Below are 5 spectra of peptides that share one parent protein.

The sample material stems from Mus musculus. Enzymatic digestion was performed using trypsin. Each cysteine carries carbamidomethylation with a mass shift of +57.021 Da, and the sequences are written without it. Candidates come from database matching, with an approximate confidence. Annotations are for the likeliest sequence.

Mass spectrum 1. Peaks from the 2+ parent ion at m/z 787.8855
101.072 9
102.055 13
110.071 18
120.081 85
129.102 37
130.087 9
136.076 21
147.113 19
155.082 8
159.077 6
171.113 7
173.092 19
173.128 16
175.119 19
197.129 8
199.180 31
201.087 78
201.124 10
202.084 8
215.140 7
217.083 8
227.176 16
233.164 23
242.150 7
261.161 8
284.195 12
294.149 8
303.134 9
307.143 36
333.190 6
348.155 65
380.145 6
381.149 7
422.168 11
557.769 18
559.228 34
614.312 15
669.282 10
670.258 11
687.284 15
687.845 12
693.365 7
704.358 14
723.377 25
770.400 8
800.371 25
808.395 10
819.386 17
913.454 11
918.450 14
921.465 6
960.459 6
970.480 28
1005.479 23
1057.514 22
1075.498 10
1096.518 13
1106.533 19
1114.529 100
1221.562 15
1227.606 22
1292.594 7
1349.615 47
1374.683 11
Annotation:
147.113	y1
307.143	y2
422.168	y3
559.228	y4
687.284	y5
800.371	y6
913.454	y7
970.480	y8
1057.514	y9
1114.529	y10
557.769	y10^2
1227.606	y11
614.312	y11^2
1374.683	y12
687.845	y12^2
201.087	b2
348.155	b3
129.102	y1-18
130.087	y1-17
669.282	y5-18
670.258	y5-17
1096.518	y10-18
173.092	a2
171.113	internal-LG
199.180	internal-LL-28
202.084	internal-GSG
227.176	internal-LL
233.164	internal-FL-28
242.150	internal-LQ
261.161	internal-FL
284.195	internal-GLL
381.149	internal-QHD
101.072	imm(Q)
102.055	imm(E)
110.071	imm(H)
120.081	imm(F)
Shortlist:
#1 AEFLGSGLLQHDCK - 0.99

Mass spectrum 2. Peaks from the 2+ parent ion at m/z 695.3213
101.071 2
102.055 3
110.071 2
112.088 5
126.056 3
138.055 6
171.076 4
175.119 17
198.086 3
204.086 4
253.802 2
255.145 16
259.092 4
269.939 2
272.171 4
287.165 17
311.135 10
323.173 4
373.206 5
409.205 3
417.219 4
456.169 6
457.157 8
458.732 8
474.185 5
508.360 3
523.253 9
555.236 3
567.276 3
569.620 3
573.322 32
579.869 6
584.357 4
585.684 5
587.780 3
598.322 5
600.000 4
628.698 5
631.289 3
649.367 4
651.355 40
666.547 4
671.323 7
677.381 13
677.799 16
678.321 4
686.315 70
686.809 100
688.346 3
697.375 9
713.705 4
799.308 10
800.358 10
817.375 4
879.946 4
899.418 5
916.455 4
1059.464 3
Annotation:
175.119	y1
573.322	y6
287.165	y6^2
688.346	y7
817.375	y8
409.205	y8^2
916.455	y9
458.732	y9^2
523.253	y10^2
587.780	y11^2
631.289	y12^2
474.185	b4
671.323	y7-17
800.358	y8-17
899.418	y9-17
198.086	b2-18
456.169	b4-18
457.157	b4-17
555.236	b5-18
799.308	b7-18
101.071	a1
686.315	precursor-18^2
686.809	precursor-17^2
259.092	internal-EE
102.055	imm(E)
112.088	imm(R-17)
Shortlist:
#1 QSEEVEDGGGARR - 0.99

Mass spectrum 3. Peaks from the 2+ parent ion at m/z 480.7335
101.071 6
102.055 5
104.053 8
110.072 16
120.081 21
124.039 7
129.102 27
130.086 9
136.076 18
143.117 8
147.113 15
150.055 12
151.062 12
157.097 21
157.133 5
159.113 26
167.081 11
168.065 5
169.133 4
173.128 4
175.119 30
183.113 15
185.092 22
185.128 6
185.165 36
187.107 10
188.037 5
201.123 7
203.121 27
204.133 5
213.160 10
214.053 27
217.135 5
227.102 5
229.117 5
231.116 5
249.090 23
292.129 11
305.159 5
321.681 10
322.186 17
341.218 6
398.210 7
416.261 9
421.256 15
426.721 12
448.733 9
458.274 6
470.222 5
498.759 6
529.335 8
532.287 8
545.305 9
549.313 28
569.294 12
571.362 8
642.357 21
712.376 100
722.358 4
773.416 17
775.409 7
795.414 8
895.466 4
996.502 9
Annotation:
175.119	y1
322.186	y2
421.256	y3
549.313	y4
712.376	y5
249.090	b2
305.159	y2-17
532.287	y4-17
795.414	y6-64
185.092	b2-64
448.733	precursor-64^2
101.071	imm(Q)
104.053	imm(M)
120.081	imm(F)
136.076	imm(Y)
Shortlist:
#1 TM[Oxidation]YQVFR - 0.99

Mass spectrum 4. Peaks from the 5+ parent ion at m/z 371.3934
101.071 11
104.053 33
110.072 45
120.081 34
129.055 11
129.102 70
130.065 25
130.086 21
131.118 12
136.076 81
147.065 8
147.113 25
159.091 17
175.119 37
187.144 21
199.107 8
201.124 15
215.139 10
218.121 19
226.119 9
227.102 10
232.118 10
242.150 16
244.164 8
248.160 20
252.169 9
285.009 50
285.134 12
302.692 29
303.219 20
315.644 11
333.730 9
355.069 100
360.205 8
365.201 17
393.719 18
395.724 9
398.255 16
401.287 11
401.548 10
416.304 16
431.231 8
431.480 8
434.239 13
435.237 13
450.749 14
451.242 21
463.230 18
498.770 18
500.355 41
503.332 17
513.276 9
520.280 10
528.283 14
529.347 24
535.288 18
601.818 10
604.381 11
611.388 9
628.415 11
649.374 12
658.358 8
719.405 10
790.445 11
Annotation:
175.119	y1
303.219	y2
416.304	y3
503.332	y4
252.169	y4^2
604.381	y5
302.692	y5^2
719.405	y6
360.205	y6^2
790.445	y7
395.724	y7^2
528.283	y9^2
601.818	y10^2
401.548	y10^3
658.358	y11^2
520.280	y13^3
450.749	y8-18^2
451.242	y8-17^2
101.071	imm(Q)
104.053	imm(M)
110.072	imm(H)
120.081	imm(F)
136.076	imm(Y)
Shortlist:
#1 MYDKIFHQADTSLKR - 0.99

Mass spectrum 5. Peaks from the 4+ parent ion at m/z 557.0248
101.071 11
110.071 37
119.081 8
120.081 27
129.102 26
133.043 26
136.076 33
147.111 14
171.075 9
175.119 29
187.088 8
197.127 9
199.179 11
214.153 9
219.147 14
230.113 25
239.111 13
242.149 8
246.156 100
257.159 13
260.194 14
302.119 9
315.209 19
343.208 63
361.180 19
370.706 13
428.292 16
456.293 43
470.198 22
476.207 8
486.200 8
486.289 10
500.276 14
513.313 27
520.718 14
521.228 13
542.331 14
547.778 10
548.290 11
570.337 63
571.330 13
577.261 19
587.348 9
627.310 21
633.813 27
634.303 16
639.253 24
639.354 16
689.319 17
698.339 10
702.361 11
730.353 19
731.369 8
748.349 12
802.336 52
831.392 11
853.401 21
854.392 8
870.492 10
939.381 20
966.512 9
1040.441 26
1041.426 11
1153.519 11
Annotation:
175.119	y1
246.156	y2
361.180	y3
476.207	y4
802.336	y6
939.381	y7
470.198	y7^2
1040.441	y8
520.718	y8^2
1153.519	y9
577.261	y9^2
633.813	y10^2
748.349	y12^2
343.208	b3
456.293	b4
513.313	b5
257.159	b5^2
570.337	b6
730.353	b7
831.392	b8
689.319	y11-17^2
315.209	a3
428.292	a4
214.153	internal-QL-28
230.113	internal-TQ
239.111	internal-TH
242.149	internal-QL
101.071	imm(Q)
110.071	imm(H)
133.043	imm(C(cam))
136.076	imm(Y)
Shortlist:
#1 RSVIGGCTQLLTHYYDDAR - 0.99

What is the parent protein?
Long-chain-fatty-acid--CoA ligase 6 (Acsl6, Q91WC3).

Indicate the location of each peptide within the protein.
QSEEVEDGGGARR (60-72), RSVIGGCTQLLTHYYDDAR (72-90), TMYQVFR (91-97), AEFLGSGLLQHDCK (130-143), MYDKIFHQADTSLKR (373-387).

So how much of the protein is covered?
They cover 67 of 697 residues (10%).